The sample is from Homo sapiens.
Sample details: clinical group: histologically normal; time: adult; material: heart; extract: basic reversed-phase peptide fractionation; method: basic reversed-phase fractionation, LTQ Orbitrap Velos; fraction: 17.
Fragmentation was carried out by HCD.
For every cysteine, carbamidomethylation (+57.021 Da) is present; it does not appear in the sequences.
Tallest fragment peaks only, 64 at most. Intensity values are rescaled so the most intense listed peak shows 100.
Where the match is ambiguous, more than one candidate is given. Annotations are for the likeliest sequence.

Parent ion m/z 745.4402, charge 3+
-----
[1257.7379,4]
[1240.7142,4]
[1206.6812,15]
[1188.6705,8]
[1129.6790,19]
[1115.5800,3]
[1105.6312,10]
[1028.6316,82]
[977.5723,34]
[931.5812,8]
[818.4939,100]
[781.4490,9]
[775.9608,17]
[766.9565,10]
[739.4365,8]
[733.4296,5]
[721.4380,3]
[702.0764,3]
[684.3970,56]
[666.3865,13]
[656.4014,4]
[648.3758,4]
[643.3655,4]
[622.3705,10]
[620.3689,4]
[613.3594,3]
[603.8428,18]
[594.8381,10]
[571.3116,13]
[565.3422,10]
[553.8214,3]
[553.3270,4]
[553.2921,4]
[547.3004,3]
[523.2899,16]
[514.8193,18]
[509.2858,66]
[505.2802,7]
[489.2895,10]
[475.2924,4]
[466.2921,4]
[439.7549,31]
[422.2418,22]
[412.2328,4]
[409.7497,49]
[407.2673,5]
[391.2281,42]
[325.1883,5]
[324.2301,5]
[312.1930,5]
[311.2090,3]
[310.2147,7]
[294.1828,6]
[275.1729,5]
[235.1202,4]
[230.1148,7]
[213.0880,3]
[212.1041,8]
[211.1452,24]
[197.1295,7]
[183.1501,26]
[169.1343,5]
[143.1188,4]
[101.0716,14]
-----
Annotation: 275.1729 y(2) +QK, 412.2328 y(3) +H, 509.2858 y(4) +P, 622.3705 y(5) +I, 721.4380 y(6) +V, 818.4939 y(7) +P, 409.7497 y(7)^2, 931.5812 y(8) +L, 466.2921 y(8)^2, 1028.6316 y(9) +P, 514.8193 y(9)^2, 1129.6790 y(10) +T, 565.3422 y(10)^2, 1257.7379 y(11) +Q, 775.9608 y(14)^2 +PPV, 211.1452 b(2) +IP, 324.2301 b(3) +I, 613.3594 b(6) +STT, 684.3970 b(7) +A, 781.4490 b(8) +P, 977.5723 b(10) +PV, 1105.6312 b(11) +Q, 1206.6812 b(12) +T, 1240.7142 y(11)-NH3, 620.3689 y(11)-H2O^2, 766.9565 y(14)-H2O^2, 666.3865 b(7)-H2O, 1188.6705 b(12)-H2O, 183.1501 a(2), 656.4014 a(7), 739.4365 precursor-H2O^3, 169.1343 PV-CO internal, 197.1295 PV internal, 212.1041 QT-H2O internal, 230.1148 QT internal, 235.1202 PH internal, 294.1828 PPV internal, 310.2147 LPV internal, 312.1930 TPL internal, 325.1883 PVQ internal, 407.2673 PLPV internal, 422.2418 PPVQ internal, 523.2899 PPVQT internal, 571.3116 PISTTA internal, 101.0716 immonium Q
ID: IPISTTAPPVQTPLPVIPHQK
P(correct): 85%
Also possible: PIISTTAPPVQTPLPVIPHQK (prob. 15%)
The peaks leave doubt about the order of one residue pair.
Elemental formula: C104H172N26O28; Precursor mass error: +6.9 ppm; Matched intensity: 82%; Backbone bonds with an ion: 15 of 20; Protein: LIM domain-binding protein 3 (LDB3, O75112); Species: Homo sapiens; Neutral mass: 2233.299 Da; Residues whose order the peaks leave open: I1-P2, S4-T6, P9-V10, Q20-K21